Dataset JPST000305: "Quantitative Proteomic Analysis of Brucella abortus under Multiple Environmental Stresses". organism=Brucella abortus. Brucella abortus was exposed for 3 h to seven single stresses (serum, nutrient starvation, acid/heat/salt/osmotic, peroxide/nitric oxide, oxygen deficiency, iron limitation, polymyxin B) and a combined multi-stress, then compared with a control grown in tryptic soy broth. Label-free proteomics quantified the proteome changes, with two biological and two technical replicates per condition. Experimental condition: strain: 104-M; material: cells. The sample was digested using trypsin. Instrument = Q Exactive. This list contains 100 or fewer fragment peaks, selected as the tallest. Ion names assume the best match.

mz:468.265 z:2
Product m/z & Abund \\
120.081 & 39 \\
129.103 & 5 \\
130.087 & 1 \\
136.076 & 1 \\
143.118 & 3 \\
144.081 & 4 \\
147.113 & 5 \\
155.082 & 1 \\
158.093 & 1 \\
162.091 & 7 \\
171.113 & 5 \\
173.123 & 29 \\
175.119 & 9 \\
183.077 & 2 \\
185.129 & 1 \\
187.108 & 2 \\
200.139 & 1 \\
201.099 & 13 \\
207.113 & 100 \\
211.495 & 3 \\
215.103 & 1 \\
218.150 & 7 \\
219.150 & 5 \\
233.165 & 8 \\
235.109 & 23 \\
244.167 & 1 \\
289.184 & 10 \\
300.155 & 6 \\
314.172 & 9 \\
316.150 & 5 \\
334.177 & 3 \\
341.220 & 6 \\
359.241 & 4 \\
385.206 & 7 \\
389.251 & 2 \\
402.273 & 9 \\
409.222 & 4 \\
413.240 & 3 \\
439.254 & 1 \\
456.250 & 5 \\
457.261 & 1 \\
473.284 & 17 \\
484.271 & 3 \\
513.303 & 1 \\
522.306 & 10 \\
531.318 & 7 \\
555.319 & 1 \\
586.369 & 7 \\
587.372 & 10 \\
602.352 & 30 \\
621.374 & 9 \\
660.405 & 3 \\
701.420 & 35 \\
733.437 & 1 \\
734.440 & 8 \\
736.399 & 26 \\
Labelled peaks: y1 = 147.113 | y2 = 218.150 | y3 = 289.184 | y4 = 402.273 | y5 = 531.318 | y6 = 602.352 | y7 = 701.420 | b2 = 235.109 | b3 = 334.177 | y1-H2O = 129.103 | y1-NH3 = 130.087 | y2-H2O = 200.139 | y5-H2O = 513.303 | a2 = 207.113 | int. VA-CO = 143.118 | int. VA = 171.113 | int. LA = 185.129 | int. VAE = 300.155 | int. AEL = 314.172 | int. VAEL = 413.240 | imm. F = 120.081
Ranking:
* SFVAELAAK: 99%
Modified residues: none
Monoisotopic mass: 934.5124 Da
Share of listed intensity explained: 58%
Backbone bonds with an ion: 7 of 8
Taxon: Brucella abortus